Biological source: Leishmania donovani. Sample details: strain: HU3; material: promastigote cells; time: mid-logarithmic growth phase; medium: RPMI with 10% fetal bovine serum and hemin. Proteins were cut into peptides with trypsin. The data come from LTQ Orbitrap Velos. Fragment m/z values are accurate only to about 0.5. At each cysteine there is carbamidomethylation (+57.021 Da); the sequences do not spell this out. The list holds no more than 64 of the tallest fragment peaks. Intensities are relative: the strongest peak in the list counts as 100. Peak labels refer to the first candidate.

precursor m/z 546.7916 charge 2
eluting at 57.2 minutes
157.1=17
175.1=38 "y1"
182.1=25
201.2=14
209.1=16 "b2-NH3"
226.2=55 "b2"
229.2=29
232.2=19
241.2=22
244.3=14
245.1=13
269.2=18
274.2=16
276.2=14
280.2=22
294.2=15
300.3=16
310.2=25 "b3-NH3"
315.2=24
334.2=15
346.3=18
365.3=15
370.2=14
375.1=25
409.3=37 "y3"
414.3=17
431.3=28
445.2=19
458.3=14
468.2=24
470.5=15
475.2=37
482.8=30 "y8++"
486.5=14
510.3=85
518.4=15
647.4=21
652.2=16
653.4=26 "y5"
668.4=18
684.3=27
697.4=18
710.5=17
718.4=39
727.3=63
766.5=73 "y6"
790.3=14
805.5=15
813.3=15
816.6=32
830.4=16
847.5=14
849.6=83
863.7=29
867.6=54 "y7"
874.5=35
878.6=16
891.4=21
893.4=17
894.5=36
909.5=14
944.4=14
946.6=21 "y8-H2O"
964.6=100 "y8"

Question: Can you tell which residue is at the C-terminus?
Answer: Arginine, i.e. R.

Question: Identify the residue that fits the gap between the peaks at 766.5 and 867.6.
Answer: A difference of 101.1 is observed; it matches threonine (T), residue mass 101.0.

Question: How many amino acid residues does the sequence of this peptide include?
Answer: It has 9 residues.

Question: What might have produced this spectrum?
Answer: KPTIEDFSR - high, 99%